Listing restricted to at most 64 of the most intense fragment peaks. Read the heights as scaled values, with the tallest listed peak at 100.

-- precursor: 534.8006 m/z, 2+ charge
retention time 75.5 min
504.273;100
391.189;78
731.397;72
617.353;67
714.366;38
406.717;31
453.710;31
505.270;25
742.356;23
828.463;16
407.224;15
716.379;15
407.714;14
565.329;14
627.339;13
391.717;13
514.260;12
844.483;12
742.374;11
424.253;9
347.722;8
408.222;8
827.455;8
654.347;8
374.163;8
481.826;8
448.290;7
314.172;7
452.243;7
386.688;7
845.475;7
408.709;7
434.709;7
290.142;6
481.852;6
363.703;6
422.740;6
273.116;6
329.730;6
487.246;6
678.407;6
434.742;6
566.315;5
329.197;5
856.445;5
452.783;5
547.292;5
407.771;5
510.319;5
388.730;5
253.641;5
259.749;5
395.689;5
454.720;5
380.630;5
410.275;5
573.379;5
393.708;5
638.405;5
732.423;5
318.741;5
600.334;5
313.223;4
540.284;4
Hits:
1. (pyro)-QILNLLTDR - near certain
PTMs: cyclisation to pyroglutamate on the N-terminus
Precursor mass error: -10.2 ppm
Explained intensity: 52%
Fragment ions:
mz,ion
273.116,y2-17
290.142,y2
374.163,y3-17
391.189,y3
422.740,y7^2+
424.253,a4
452.243,b4
487.246,y4-17
504.273,y4
565.329,b5
600.334,y5-17
617.353,y5
678.407,b6
714.366,y6-17
731.397,y6
827.455,y7-17
844.483,y7

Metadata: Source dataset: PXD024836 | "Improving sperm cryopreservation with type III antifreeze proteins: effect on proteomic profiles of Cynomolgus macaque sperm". Sample details: organism: Macaca fascicularis; material: sperm. The proteins had been digested by trypsin. MS/MS acquired on timsTOF Pro.